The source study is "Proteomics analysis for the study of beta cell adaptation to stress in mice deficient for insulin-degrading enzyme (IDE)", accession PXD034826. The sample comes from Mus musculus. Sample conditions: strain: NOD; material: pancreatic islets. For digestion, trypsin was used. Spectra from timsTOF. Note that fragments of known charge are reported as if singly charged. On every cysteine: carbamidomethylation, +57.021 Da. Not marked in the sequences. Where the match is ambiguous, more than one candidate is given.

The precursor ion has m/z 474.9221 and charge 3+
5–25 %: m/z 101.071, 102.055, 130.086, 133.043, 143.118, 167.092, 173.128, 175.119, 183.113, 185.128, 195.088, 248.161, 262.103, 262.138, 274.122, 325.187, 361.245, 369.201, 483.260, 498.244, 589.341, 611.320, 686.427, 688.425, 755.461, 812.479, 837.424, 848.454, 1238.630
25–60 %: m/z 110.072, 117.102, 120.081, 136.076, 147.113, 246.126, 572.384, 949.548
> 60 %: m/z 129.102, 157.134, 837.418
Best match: ALLCCFSIPLTK
Reliability: good, 90%
Alternatives: none in contention
Chemical formula: C64H107N15O17S2
Mass error: +2.4 ppm
Measured neutral mass: 1421.744 Da
What each peak is: 120.081 is Imm-F; 129.102 is y1-H2O; 130.086 is y1-NH3; 133.043 is Imm-C(cam); 147.113 is y1; 157.134 is a2; 185.128 is b2; 248.161 is y2; 361.245 is y3; 483.260 is y8++; 1238.630 is y10